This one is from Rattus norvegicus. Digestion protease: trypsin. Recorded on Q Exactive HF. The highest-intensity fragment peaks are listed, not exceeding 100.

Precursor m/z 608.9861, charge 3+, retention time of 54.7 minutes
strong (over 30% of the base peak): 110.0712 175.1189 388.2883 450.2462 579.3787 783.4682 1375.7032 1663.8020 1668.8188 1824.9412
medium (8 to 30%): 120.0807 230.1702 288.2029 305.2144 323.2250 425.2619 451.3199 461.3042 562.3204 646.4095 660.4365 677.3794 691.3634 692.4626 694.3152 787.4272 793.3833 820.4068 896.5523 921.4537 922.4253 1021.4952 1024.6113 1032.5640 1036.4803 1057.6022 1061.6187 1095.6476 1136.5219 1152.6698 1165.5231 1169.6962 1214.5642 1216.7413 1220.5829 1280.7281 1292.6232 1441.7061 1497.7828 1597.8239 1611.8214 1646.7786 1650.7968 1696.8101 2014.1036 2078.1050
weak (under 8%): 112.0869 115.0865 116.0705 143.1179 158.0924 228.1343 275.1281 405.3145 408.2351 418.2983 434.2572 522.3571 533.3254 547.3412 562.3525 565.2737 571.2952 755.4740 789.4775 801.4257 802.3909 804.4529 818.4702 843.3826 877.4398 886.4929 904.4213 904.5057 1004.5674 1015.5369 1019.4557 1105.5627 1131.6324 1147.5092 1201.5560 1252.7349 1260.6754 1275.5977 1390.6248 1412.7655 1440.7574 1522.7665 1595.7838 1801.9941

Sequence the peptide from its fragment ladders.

The precursor has m/z 608.9861 and charge 3+, which gives a neutral mass of 1823.936 Da.

With water plus a proton (19.018) as the starting point, the y ladder from the C-terminus reads:
y1 175.1189: +156.1011 = R
y3 450.2462: +275.1273 = possibly F + Q (order not shown)
y4 565.2737: +115.0275 = D
y5 694.3152: +129.0415 = E
y6 793.3833: +99.0681 = V
y7 922.4253: +129.0420 = E
y8 1021.4952: +99.0699 = V
y9 1136.5219: +115.0267 = D
y10 1292.6232: +156.1013 = R
Remainder from the last y ion to MH+: 532.32 = possibly D + L/I, or E + V, after taking off the terminal +304.21 (order not shown)

b series, read from the N-terminus, beginning at a proton (1.007):
b1 418.2983: +417.2910 = L/I with the terminal +304.21
b2 533.3254: +115.0271 = D
b4 804.4529: +271.1275 = possibly D + R (order not shown)
b6 1032.5640: +228.1111 = possibly D + L/I, or E + V, or M + P (order not shown)
b7 1131.6324: +99.0684 = V
b8 1260.6754: +129.0430 = E
b9 1375.7032: +115.0278 = D
b10 1522.7665: +147.0633 = F
Beyond the last b ion, up to the whole peptide (MH+, less water): 284.17 = possibly Q + R (order not shown)

From b 1522.7665, y 175.1189 and the neutral mass: 128.07 = Q

The matched peptide reads (+304.21)-LDRDVEVEDFQR and has a calculated mass of 1823.934 Da. The steps do not tell L from I, so the letters chosen there are not shown by the ladders.

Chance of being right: 99%
Marked peaks: R-NH3 immonium 112.0869, F immonium 120.0807, y1-NH3 158.0924, y1 175.1189, intact tag 305.2144, b1 418.2983, y3 450.2462, b2 533.3254, y4 565.2737, y5 694.3152, b4-NH3 787.4272, y6 793.3833, b4 804.4529, b5-NH3 886.4929, y7-H2O 904.4213, y7 922.4253, a6 1004.5674, b6-NH3 1015.5369, y8 1021.4952, b6 1032.5640, b7 1131.6324, y9 1136.5219, b8 1260.6754, y10-NH3 1275.5977, y10 1292.6232, b9 1375.7032, y11-NH3 1390.6248, b10 1522.7665, precursor 1824.9412